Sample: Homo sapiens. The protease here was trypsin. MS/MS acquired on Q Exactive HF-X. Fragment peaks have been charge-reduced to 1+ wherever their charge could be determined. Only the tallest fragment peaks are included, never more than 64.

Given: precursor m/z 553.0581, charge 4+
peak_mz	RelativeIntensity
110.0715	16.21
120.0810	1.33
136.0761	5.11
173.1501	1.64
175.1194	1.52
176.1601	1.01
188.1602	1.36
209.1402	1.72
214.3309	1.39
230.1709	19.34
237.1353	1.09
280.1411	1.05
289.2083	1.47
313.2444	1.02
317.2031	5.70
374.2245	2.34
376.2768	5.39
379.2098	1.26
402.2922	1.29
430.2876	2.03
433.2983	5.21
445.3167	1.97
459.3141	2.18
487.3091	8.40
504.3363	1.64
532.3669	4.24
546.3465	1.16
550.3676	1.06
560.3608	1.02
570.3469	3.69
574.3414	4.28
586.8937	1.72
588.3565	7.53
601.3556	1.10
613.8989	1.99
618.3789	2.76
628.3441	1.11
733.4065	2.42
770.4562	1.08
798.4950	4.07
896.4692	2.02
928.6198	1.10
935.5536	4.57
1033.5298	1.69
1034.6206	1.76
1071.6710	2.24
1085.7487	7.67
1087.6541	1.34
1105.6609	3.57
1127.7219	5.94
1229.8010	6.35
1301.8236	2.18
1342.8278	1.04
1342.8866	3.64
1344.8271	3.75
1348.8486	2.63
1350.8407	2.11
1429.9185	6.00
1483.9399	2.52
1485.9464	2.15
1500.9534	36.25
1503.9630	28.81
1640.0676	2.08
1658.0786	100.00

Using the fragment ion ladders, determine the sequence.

Precursor m/z 553.0581, charge 4+, neutral mass 2208.203 Da.

y-ion ladder, read starting at the C-terminus, from H2O plus a proton (19.018):
y1 376.2768: +357.2590 = K(+229.16)
y2 504.3363: +128.0595 = Q
y3 618.3789: +114.0426 = N
y4 733.4065: +115.0276 = D
y5 896.4692: +163.0627 = Y
y6 1033.5298: +137.0606 = H
Subtract the last y ion from the whole peptide (MH+): 1175.68 = unidentified residues

For the b series, read from the N-terminus and start from a proton (1.007):
b1 317.2031: +316.1958 = S with the terminal +229.16
b2 374.2245: +57.0214 = G
b3 487.3091: +113.0846 = L/I
b4 588.3565: +101.0474 = T
b6 798.4950: +210.1385 = a gap consistent with L/I + P
b7 935.5536: +137.0586 = H
b8 1034.6206: +99.0670 = V
b9 1105.6609: +71.0403 = A

Across the two ladders, b 1105.6609 to the complement of y 1033.5298: 71.03 = A

These steps get as far as [TMT6plex]-SGLT<210.1385>HVAAHYDNQK[TMT6plex], leaving the gaps open. L is written for L/I.

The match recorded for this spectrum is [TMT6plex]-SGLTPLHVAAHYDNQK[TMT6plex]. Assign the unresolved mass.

210.1385 = PL (calculated 210.137)
Whole peptide: calculated 2208.206 Da, measured 2208.203.

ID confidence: 99%
Ion assignments:
376.2768: y1 +K[TMT6plex]
504.3363: y2 +Q
618.3789: y3 +N
733.4065: y4 +D
896.4692: y5 +Y
1033.5298: y6 +H
317.2031: b1 +[TMT6plex]-S
374.2245: b2 +G
487.3091: b3 +L
588.3565: b4 +T
798.4950: b6 +PL
935.5536: b7 +H
1034.6206: b8 +V
1105.6609: b9 +A
601.3556: y3-NH3
570.3469: b4-H2O
1087.6541: b9-H2O
289.2083: a1
459.3141: a3
560.3608: a4
280.1411: int. AAH
379.2098: int. HVAA
110.0715: immonium H
136.0761: immonium Y
230.1709: tag ion